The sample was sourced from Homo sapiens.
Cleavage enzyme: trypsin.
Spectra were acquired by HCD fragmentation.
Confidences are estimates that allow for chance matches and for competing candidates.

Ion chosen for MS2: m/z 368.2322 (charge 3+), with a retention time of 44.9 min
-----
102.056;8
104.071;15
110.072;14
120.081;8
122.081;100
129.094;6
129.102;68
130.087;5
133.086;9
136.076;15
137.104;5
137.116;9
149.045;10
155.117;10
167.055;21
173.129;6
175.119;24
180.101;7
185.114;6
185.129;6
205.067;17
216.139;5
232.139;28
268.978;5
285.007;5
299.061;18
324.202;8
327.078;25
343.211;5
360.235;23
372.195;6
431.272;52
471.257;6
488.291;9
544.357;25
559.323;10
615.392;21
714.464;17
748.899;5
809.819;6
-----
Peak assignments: {"y1": 175.119, "y4^2": 216.139, "y2": 232.139, "y3-NH3": 343.211, "y3": 360.235, "b3-NH3": 372.195, "y4": 431.272, "b4-NH3": 471.257, "b4": 488.291, "y5": 544.357, "b5": 559.323, "y6": 615.392, "y7": 714.464}
Interpretation: KLM(ox)VALAKGR
Conf.: 99%
Chemical formula: C48H91N15O12S
Share of listed intensity explained: 36%
Observed mass: 1101.675 Da
Order not shown by the fragments: K1-M3